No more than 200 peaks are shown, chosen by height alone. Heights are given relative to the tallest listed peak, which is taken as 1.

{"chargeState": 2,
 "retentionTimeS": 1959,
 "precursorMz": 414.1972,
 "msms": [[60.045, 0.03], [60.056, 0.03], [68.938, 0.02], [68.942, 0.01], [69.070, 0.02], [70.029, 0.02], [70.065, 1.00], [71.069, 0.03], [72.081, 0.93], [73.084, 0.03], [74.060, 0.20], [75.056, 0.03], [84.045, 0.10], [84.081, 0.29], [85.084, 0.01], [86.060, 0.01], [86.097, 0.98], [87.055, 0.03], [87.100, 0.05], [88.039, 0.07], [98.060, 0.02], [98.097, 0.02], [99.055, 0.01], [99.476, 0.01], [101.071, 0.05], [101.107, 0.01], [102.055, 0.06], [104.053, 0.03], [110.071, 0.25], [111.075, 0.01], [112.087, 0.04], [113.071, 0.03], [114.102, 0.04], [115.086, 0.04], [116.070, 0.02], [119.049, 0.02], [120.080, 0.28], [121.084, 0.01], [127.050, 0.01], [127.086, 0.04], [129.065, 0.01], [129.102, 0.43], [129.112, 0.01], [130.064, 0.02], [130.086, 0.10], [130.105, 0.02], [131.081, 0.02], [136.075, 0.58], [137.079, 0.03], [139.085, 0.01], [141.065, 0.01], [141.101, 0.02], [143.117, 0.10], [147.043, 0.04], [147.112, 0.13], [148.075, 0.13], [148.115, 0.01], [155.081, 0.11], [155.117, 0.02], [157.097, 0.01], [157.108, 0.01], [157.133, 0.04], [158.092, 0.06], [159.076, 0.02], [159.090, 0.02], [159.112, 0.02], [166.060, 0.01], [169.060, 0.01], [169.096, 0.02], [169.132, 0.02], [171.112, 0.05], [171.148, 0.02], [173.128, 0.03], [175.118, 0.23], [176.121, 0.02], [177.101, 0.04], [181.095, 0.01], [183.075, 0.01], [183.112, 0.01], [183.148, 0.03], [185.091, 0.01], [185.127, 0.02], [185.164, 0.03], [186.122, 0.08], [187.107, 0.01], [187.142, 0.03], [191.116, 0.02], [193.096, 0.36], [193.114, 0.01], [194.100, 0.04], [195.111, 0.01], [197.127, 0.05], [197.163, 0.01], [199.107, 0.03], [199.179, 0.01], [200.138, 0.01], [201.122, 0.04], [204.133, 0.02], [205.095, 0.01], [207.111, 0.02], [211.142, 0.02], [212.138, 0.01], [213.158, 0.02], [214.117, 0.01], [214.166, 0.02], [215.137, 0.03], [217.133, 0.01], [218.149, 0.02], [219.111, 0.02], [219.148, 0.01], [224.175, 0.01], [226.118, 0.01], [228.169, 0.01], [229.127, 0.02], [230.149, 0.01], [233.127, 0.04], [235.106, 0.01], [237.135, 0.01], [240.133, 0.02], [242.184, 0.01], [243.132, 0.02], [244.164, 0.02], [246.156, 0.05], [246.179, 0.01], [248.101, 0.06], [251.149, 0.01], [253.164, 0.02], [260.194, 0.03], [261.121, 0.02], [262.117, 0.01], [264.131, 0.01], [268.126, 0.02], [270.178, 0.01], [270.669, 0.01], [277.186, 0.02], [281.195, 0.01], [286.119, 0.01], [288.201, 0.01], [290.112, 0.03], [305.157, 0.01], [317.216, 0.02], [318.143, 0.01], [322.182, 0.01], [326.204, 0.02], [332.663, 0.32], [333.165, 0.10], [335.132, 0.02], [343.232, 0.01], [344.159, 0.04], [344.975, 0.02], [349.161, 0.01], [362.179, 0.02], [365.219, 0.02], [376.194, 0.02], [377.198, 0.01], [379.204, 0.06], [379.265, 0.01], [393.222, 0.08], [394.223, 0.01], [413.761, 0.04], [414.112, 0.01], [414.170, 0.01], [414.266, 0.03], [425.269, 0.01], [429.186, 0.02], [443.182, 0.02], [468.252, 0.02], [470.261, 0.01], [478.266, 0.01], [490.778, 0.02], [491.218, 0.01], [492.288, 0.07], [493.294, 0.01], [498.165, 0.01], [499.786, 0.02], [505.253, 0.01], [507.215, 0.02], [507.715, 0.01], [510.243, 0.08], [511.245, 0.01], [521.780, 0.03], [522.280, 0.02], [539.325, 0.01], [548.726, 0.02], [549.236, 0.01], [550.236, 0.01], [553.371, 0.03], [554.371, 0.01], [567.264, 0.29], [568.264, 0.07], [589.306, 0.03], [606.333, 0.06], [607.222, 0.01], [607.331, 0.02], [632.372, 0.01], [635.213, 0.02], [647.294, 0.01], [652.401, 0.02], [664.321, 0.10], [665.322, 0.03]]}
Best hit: YPGMGFR
Certainty: 99%
Close rivals: none
Monoisotopic mass: 826.3796 Da; Backbone bonds with an ion: 6 of 6; Precursor neutral mass: 826.380 Da
Labelled peaks: 175.118 y1, 322.182 y2, 379.204 y3, 510.243 y4, 567.264 y5, 664.321 y6, 332.663 y6²⁺, 261.121 b2, 318.143 b3, 157.108 y1-H2O, 158.092 y1-NH3, 305.157 y2-NH3, 362.179 y3-NH3, 550.236 y5-NH3, 647.294 y6-NH3, 233.127 a2, 286.119 int PGM, 70.065 Imm-P, 104.053 Imm-M, 112.087 Imm-R-NH3, 120.080 Imm-F, 129.112 Imm-R, 136.075 Imm-Y, 71.069 Imm-P isotope, 121.084 Imm-F isotope, 137.079 Imm-Y isotope, 176.121 y1 isotope, 333.165 y6²⁺ isotope, 511.245 y4 isotope, 568.264 y5 isotope, 665.322 y6 isotope

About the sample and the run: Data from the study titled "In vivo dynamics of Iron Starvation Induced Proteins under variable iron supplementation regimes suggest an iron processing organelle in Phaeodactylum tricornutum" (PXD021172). Biological source: Phaeodactylum tricornutum. The sample: material: cells. Proteins were cut into peptides with trypsin. Analysis was carried out on Q Exactive Plus.